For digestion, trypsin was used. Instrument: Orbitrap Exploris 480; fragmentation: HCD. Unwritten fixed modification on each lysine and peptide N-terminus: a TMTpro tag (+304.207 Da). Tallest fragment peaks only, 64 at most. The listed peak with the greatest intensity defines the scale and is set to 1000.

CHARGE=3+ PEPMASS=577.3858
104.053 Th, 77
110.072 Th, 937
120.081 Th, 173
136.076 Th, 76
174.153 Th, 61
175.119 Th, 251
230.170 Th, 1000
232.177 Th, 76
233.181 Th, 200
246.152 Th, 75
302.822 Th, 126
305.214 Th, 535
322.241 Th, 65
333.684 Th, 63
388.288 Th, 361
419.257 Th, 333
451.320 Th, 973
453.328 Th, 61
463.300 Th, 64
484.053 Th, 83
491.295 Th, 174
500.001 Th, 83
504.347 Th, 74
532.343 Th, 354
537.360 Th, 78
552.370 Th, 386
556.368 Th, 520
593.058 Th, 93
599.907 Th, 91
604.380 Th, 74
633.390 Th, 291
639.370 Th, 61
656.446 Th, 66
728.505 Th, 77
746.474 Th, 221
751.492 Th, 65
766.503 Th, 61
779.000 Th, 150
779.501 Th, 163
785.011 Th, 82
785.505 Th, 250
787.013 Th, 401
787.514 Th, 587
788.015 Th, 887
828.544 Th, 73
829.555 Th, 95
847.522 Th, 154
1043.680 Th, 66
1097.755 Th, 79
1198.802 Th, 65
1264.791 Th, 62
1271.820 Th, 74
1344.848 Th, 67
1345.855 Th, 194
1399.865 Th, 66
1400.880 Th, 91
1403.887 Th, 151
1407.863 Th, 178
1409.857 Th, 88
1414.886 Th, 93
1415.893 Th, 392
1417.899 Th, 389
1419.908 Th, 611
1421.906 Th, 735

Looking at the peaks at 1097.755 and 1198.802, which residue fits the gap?
The spacing of 101.047 matches threonine (T), whose residue mass is 101.048.

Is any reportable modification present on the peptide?
No, none.

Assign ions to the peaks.
451.32 is y1+ +K, 1097.76 is y4+ +LTK, 1198.80 is y5+ +T, 599.91 is y5++, 656.45 is y6++ +L, 419.26 is b1+ +N, 532.34 is b2+ +L, 633.39 is b3+ +T, 746.47 is b4+ +L, 847.52 is b5+ +T, 504.35 is a2+, 305.21 is tag ion

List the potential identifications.
NLTLTKK
Estimated confidence: 99%

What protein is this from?
Cytosolic 10-formyltetrahydrofolate dehydrogenase (Aldh1l1, Q8R0Y6), residues 555 to 561.

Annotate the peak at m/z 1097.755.
Ion y4+ is the peak at m/z 1097.755: the last 4 residues (LTKK), charge 1+.

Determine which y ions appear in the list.
y1, y4, y5 and y6.